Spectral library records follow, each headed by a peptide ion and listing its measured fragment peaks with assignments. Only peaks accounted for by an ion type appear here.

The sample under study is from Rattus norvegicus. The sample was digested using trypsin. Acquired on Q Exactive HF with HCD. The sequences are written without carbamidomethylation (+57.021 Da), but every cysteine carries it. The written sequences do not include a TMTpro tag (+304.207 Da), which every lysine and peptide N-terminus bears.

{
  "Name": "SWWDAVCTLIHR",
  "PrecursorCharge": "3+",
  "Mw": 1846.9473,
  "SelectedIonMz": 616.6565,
  "mzs": [158.09,159.09,175.12,295.15,305.21,312.18,357.16,364.25,375.17,392.25,425.26,538.35,550.33,560.32,578.33,639.39,764.40,799.42,879.43,898.49,950.47,969.53,1084.55],
  "intensities": [11,100,75,16,36,19,7,7,9,52,18,16,17,9,44,27,7,50,50,13,20,7,7],
  "ann": ["y1-NH3","imm W","y1","y2-NH3","whole tag","y2","int CTL-H2O","a1","int CTL","b1","y3","y4","a2","b2-H2O","b2","y5","b3","y6","b4","y7","b5","y8","y9"]
}
Estimated confidence: 99%

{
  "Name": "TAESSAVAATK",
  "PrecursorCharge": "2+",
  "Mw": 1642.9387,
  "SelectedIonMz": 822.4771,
  "mzs": [305.21,378.27,388.25,406.26,449.30,451.32,477.30,552.37,578.35,606.34,623.40,675.36,693.37,694.44,752.41,762.39,780.41,793.51,833.43,851.44,864.55,922.51,932.50,950.51,1003.54,1021.55,1038.61,1092.58,1167.65],
  "intensities": [68,16,9,86,7,88,35,66,17,68,64,7,31,71,15,24,58,24,34,100,14,16,6,77,7,50,10,24,8],
  "ann": ["whole tag","a1","y5-H2O++","b1","a2","y1","b2","y2","a3","b3","y3","b4-H2O","b4","y4","a5","b5-H2O","b5","y5","b6-H2O","b6","y6","a7","b7-H2O","b7","b8-H2O","b8","y8","b9","y9"]
}
Estimated confidence: 99%

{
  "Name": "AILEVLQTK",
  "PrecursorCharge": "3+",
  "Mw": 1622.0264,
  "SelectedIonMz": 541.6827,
  "mzs": [185.16,201.12,212.10,213.16,225.12,226.16,229.12,230.11,242.15,243.13,267.68,276.69,305.21,331.71,348.26,376.25,451.32,461.34,489.34,534.36,552.37,574.42,602.42,662.42,663.40,680.43,703.47,731.46,775.50,793.51,802.54,830.53],
  "intensities": [4,2,3,2,2,1,1,1,6,5,1,1,12,6,5,38,39,7,61,3,38,4,48,4,10,10,11,100,1,3,4,22],
  "ann": ["int VL-CO","int EV-CO","int QT-H2O","int VL","int LE-H2O","y1++","int EV","int QT","int LQ","int LE","y2-H2O++","y2++","whole tag","y3-H2O++","a1","b1","y1","a2","b2","y2-H2O","y2","a3","b3","y3-H2O","y3-NH3","y3","a4","b4","y4-H2O","y4","a5","b5"]
}
Estimated confidence: 99%